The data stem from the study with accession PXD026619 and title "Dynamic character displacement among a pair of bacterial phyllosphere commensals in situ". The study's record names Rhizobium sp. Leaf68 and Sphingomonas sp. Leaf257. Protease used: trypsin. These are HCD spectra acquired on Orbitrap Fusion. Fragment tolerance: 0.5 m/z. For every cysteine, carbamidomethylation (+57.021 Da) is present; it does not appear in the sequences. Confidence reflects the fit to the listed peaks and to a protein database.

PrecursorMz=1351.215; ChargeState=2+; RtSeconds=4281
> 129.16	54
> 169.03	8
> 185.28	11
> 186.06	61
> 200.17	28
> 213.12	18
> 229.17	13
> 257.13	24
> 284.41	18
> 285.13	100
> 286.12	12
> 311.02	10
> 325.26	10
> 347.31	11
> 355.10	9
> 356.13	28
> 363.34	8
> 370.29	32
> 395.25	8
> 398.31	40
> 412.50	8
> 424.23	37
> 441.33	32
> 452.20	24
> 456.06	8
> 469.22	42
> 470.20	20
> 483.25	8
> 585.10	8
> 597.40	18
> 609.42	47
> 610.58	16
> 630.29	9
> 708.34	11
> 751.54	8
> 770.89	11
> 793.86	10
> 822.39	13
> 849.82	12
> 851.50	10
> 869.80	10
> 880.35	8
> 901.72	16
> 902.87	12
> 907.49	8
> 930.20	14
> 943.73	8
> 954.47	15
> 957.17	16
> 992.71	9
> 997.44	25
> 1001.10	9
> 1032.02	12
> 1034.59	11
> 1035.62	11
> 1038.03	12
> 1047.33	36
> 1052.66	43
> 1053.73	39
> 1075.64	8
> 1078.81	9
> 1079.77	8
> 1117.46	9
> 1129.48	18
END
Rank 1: GQVLAKPGSITPHTDFQSEVYVLSK (90%)
Calculated monoisotopic mass: 2700.4123 Da; Cleavages seen: 8 of 24; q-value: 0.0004; From protein: Elongation factor Tu (tuf, A0A147J9N6); Residues: 293-317; Residues the ladder does not order: G1-Q2, P7-G8, S9-V20, Y21-V22, L23-K25
Peak assignments: y1-18 = 129.16; b2-17 = 169.03; b2 = 186.06; a3 = 257.13; b3 = 285.13; y3 = 347.31; a4 = 370.29; b4 = 398.31; a5 = 441.33; b5-17 = 452.20; b5 = 469.22; b6 = 597.40; y5 = 609.42; y5 isotope = 610.58; y6 or y12(2+) = 708.34; b8 = 751.54; y8-17 = 907.49; b11-18 or y9-18 = 1034.59; b20(2+) = 1047.33; b11 or y9 = 1052.66